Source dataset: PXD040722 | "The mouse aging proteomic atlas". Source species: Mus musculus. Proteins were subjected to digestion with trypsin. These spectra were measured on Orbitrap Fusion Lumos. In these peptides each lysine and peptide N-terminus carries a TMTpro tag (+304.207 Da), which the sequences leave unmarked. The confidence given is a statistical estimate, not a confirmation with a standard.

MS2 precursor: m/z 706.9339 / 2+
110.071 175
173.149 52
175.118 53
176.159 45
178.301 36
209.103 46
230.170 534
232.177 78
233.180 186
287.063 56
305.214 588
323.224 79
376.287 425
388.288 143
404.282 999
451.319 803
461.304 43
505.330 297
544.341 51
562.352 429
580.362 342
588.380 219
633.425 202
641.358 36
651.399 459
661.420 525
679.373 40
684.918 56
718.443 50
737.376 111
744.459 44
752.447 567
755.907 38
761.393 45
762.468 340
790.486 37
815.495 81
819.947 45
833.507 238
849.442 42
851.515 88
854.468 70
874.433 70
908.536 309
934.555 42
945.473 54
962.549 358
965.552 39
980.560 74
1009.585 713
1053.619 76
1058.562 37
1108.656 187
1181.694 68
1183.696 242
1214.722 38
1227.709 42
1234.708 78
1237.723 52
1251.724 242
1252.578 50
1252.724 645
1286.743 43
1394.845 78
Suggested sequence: VTGVTAEK (99%)
Error: +0.1 ppm
Explained intensity: 64%
Cleavages seen: 7 of 7
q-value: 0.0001
Observed mass: 1411.853 Da
Fragment ions: 305.214 (cleaved tag), 376.287 (a1+), 404.282 (b1+), 451.319 (y1+), 505.330 (b2+), 544.341 (b3-H2O+), 562.352 (b3+), 580.362 (y2+), 633.425 (a4+), 651.399 (y3+), 661.420 (b4+), 744.459 (b5-H2O+), 752.447 (y4+), 762.468 (b5+), 815.495 (b6-H2O+), 833.507 (b6+), 851.515 (y5+), 908.536 (y6+), 934.555 (a7+), 962.549 (b7+), 1009.585 (y7+)